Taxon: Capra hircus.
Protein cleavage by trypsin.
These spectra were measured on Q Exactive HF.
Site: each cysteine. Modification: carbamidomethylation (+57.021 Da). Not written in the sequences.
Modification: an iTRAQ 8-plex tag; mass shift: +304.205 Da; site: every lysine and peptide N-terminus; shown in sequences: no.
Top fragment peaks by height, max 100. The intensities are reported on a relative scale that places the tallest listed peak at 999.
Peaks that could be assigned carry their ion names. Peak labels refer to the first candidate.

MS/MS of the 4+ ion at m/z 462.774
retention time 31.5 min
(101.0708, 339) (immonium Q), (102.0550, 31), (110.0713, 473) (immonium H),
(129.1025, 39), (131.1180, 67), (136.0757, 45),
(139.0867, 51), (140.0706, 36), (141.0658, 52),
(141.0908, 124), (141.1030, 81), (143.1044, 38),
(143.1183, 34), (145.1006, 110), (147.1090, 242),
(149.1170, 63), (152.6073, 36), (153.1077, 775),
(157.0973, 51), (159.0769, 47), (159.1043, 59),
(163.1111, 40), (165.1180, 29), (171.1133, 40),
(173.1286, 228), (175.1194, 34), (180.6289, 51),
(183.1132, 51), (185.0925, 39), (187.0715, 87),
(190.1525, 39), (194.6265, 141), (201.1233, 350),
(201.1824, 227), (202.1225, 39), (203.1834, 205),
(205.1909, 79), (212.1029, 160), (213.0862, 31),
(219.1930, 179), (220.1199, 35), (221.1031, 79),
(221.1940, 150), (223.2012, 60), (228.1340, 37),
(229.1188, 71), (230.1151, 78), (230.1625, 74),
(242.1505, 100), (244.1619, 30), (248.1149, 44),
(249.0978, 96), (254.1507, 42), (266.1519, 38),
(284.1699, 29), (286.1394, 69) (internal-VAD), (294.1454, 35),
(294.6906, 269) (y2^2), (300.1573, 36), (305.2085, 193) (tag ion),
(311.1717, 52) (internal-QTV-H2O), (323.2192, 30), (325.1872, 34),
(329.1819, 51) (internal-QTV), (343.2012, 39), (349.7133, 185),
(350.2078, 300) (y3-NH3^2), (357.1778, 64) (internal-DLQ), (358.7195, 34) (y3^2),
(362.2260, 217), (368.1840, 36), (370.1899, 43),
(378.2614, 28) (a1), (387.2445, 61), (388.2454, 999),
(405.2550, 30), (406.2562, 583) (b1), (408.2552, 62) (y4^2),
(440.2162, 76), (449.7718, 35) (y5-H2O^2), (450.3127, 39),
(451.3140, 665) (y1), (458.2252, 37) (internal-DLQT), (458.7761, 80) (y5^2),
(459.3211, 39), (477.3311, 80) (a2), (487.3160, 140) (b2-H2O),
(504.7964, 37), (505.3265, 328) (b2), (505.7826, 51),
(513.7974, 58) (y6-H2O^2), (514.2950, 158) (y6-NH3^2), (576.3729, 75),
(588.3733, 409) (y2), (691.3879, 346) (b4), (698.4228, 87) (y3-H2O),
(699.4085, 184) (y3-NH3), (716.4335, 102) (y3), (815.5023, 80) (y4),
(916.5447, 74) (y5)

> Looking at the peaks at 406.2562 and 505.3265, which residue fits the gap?
The spacing of 99.0703 matches valine (V), whose residue mass is 99.0684.

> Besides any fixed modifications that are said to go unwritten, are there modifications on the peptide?
Negative.

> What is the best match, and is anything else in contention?
TVADLQTVQHK
How sure: 0.99

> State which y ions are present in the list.
y1, y2, y3, y4 and y5.

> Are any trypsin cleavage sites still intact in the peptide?
There are none.

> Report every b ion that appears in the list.
b1, b2 and b4.